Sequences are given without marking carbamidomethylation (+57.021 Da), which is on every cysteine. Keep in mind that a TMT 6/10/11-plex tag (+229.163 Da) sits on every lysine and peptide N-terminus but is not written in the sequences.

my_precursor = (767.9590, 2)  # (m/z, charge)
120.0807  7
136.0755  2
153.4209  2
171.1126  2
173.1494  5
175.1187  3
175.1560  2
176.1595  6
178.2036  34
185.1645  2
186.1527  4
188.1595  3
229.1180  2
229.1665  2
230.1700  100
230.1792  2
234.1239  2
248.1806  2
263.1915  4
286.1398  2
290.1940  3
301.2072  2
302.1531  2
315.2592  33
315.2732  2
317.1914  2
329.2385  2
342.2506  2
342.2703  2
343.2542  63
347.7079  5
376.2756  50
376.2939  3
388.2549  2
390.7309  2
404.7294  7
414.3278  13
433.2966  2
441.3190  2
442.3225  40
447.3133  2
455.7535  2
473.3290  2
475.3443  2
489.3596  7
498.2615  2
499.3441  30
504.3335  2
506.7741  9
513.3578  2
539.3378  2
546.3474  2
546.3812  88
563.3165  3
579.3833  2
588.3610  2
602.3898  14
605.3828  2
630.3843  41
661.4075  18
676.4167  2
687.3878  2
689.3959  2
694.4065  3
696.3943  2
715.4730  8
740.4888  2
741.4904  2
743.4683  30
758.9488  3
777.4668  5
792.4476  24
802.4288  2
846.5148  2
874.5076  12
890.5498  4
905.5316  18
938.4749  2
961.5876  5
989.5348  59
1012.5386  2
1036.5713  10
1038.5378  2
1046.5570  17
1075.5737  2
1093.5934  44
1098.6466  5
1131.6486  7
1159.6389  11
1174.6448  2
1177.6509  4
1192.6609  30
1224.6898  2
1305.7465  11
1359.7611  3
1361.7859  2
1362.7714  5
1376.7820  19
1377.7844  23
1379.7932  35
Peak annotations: internal GL = 171.1126, tag ion = 230.1700, internal DGL = 286.1398, internal GML = 302.1531, a(1)+ = 315.2592, b(1)+ = 343.2542, y(1)+ = 376.2756, a(2)+ = 414.3278, b(2)+ = 442.3225, y(2)+ = 489.3596, b(3)+ = 499.3441, y(3)+ = 546.3812, a(4)+ = 602.3898, b(4)+ = 630.3843, y(4)+ = 661.4075, a(5)+ = 715.4730, b(5)+ = 743.4683, prec-H2O++ = 758.9488, y(5)+ = 792.4476, a(6)+ = 846.5148, b(6)+ = 874.5076, y(6)+ = 905.5316, b(7)+ = 989.5348, y(7)+ = 1036.5713, b(8)+ = 1046.5570, y(8)-H2O+ = 1075.5737, y(8)+ = 1093.5934, a(9)+ = 1131.6486, b(9)+ = 1159.6389, y(9)-H2O+ = 1174.6448, y(9)+ = 1192.6609
ID: LVGMLMDGLK, probability 99%
Modified residues: only the fixed ones
Theoretical neutral mass: 1533.9028 Da
Precursor error: +0.4 ppm
Matched intensity: 72%
Backbone bonds with an ion: 9 of 9
From protein: Ectonucleotide pyrophosphatase/phosphodiesterase family member 1 (Enpp1, P06802)
Residues: 381-390
Probably co-isolated: VIHDNFGIVEGLM[Oxidation]TTVHAITATQK, charge 4, m/z 768.18; its peaks: y(2)+ = 504.3335, b(3)+ = 579.3833, y(3)+ = 605.3828, y(4)+ = 676.4167, b(4)+ = 694.4065, y(5)+ = 777.4668, y(6)+ = 890.5498, y(7)+ = 961.5876, b(7)+ = 1012.5386, y(8)+ = 1098.6466, b(9)+ = 1224.6898

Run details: The sample analysed here came from Mus musculus. The sample: run type: fraction series; material: liver; genotype: Hlcs floxed; time: 24 h fasted; tmt mix: eGFP-injected control and iCre-injected Hlcs liver knockout; fraction: 24. Cleaved with trypsin. Instrument = Orbitrap Fusion Lumos; fragmentation = HCD.